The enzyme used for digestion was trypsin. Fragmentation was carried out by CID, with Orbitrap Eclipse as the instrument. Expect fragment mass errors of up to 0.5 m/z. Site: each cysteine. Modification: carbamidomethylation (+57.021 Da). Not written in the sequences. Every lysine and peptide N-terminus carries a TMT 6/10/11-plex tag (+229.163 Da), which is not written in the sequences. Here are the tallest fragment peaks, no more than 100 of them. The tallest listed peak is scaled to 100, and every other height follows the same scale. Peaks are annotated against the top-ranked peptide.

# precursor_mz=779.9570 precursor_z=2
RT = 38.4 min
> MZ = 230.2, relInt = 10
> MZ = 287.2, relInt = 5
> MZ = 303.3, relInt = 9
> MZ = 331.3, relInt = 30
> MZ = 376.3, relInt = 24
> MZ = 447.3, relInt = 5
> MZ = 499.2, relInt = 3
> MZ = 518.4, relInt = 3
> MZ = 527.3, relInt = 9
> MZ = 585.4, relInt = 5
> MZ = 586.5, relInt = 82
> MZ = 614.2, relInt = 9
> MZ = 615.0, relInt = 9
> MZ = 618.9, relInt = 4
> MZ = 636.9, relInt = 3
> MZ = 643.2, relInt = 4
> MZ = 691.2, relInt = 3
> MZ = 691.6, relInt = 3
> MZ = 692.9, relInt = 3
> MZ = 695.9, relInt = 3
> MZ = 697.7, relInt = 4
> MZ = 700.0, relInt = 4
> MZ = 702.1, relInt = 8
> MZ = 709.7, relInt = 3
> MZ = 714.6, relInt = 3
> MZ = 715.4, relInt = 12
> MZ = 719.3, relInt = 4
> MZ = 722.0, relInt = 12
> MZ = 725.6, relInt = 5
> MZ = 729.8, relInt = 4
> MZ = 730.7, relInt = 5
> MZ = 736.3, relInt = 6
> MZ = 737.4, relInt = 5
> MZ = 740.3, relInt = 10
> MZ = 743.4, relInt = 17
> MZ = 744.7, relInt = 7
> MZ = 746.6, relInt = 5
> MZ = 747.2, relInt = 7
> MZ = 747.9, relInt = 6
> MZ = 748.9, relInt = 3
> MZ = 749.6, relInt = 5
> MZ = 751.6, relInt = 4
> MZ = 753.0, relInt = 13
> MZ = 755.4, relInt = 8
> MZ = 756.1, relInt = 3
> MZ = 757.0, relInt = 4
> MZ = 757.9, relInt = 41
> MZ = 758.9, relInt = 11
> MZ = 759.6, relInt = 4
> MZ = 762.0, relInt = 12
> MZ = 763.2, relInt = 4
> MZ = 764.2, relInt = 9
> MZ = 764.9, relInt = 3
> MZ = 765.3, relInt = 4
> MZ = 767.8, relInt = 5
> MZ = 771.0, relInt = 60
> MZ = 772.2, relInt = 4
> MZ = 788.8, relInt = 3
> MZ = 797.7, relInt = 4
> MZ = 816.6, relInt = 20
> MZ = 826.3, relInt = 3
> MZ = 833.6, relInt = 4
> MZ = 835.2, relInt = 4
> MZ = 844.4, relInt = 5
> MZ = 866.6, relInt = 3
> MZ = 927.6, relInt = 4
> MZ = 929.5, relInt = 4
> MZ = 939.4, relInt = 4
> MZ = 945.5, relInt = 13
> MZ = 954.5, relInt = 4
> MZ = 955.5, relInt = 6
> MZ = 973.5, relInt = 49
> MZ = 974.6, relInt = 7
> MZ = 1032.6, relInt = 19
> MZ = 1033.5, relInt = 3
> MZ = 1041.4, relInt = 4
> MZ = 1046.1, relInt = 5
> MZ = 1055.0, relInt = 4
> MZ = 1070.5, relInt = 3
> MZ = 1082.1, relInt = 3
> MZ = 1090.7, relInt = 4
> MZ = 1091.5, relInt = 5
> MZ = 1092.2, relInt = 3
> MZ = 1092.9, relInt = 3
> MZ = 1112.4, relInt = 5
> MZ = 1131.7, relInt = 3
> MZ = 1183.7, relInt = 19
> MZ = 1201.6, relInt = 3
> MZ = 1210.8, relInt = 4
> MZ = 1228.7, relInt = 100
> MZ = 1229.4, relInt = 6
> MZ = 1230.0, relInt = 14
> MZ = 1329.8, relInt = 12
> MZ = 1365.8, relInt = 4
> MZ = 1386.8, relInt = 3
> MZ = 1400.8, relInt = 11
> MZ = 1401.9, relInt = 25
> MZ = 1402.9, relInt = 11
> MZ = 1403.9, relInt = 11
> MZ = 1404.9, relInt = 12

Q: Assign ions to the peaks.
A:
- y1 +K, 376.3
- y3 +PL, 586.5
- y4 +E, 715.4
- y5 +T, 816.6
- y6 +E, 945.5
- y7 +S, 1032.6
- y8 +V, 1131.7
- y9 +P, 1228.7
- b1 +T, 331.3
- b3 +PV, 527.3
- b5 +SE, 743.4
- b6 +T, 844.4
- b7 +E, 973.5
- b8 +P, 1070.5
- b9 +L, 1183.7
- y6-18, 927.6
- y9-18, 1210.8
- b7-18, 955.5
- a1, 303.3
- parent-18^2, 771.0
- b7 iso1, 974.6
- y7 iso1, 1033.5

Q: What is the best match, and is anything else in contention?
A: TPVSETEPLK
Match confidence: 99%
Close rivals: nothing close

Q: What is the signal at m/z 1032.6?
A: Peak at m/z 1032.6, assigned y7: the last 7 residues (SETEPLK), charge 1+.

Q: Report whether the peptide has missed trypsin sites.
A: Missed sites: 0.

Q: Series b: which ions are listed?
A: b1, b3, b5, b6, b7, b8 and b9.